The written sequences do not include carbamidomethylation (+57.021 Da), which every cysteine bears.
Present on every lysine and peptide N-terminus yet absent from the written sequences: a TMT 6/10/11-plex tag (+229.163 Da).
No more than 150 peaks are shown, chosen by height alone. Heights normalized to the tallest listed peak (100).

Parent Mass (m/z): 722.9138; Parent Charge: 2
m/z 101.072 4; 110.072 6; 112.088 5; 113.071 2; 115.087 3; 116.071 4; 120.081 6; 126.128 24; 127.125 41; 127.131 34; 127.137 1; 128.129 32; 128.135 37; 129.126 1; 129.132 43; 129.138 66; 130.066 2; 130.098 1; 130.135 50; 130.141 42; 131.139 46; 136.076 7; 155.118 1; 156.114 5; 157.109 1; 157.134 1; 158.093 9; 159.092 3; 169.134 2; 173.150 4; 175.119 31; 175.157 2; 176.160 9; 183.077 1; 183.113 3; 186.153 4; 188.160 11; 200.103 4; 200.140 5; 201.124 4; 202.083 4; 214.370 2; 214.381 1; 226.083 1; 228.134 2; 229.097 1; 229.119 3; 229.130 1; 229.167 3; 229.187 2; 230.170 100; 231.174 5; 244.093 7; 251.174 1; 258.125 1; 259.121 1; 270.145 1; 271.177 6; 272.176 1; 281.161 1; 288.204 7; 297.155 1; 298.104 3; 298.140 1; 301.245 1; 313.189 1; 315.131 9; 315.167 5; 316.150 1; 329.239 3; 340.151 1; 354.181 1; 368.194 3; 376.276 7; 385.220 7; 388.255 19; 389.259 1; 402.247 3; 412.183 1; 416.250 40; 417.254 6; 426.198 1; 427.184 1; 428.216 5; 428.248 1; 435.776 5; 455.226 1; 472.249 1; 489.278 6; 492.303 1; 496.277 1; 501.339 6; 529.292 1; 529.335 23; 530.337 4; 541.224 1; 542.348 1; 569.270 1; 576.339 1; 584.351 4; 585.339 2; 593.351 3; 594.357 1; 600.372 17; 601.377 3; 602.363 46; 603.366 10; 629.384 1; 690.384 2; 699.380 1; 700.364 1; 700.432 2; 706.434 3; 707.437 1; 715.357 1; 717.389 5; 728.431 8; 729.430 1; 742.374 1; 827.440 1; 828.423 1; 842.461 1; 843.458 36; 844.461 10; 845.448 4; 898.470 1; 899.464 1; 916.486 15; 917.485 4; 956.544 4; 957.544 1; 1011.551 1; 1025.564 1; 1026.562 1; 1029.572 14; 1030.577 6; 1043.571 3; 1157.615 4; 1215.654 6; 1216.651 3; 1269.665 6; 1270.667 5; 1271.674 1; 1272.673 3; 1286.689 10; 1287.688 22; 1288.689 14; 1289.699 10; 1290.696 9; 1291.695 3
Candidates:
#1 WIAQDLSNLR [99%]
Mods: only the fixed ones | Molecular formula: C62[13C]4H106N17[15N]O18 | Monoisotopic mass: 1443.8037 Da | Precursor mass error: +6.5 ppm | Matched intensity: 80% | Bonds covered: 9 of 9 | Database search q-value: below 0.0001 | Protein's organism: Mus musculus | Order taken from the database: none
Explained peaks: 175.119 (y1+), 288.204 (y2+), 402.247 (y3+), 489.278 (y4+), 602.363 (y5+), 717.389 (y6+), 845.448 (y7+), 916.486 (y8+), 1029.572 (y9+), 416.250 (b1+), 529.335 (b2+), 600.372 (b3+), 728.431 (b4+), 843.458 (b5+), 956.544 (b6+), 1043.571 (b7+), 1157.615 (b8+), 157.109 (y1-H2O+), 158.093 (y1-NH3+), 271.177 (y2-NH3+), 385.220 (y3-NH3+), 472.249 (y4-NH3+), 584.351 (y5-H2O+), 585.339 (y5-NH3+), 699.380 (y6-H2O+), 700.364 (y6-NH3+), 827.440 (y7-H2O+), 828.423 (y7-NH3+), 898.470 (y8-H2O+), 1011.551 (y9-H2O+), 1025.564 (b7-H2O+), 388.255 (a1+), 501.339 (a2+), 700.432 (a4+), 183.113 (internal LS-H2O), 200.103 (internal AQ), 200.140 (internal NL-CO), 201.124 (internal LS), 202.083 (internal SN), 228.134 (internal NL), 229.119 (internal DL), 244.093 (internal QD), 297.155 (internal LSN-H2O), 298.140 (internal DLS-H2O), 313.189 (internal IAQ), 315.131 (internal AQD), 315.167 (internal LSN), 316.150 (internal DLS), 428.216 (internal IAQD), 428.248 (internal LSNL), 101.072 (imm. Q), 112.088 (imm. R-NH3), 159.092 (imm. W), 230.170 (cleaved tag), 126.128 (reporter ion), 127.125 (reporter ion), 127.131 (reporter ion), 127.137 (reporter ion), 128.129 (reporter ion), 128.135 (reporter ion), 129.126 (reporter ion), 129.132 (reporter ion), 129.138 (reporter ion), 130.135 (reporter ion), 130.141 (reporter ion), 131.139 (reporter ion), 231.174 (cleaved tag 13C), 389.259 (a1+ 13C), 417.254 (b1+ 13C), 530.337 (b2+ 13C), 601.377 (b3+ 13C), 603.366 (y5+ 13C), 729.430 (b4+ 13C), 844.461 (b5+ 13C), 917.485 (y8+ 13C), 957.544 (b6+ 13C), 1026.562 (b7-H2O+ 13C), 1030.577 (y9+ 13C)

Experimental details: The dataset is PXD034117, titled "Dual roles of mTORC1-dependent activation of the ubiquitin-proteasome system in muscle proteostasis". The sample under study is from Mus musculus. Proteolysis: trypsin. The spectra were recorded on Q Exactive HF.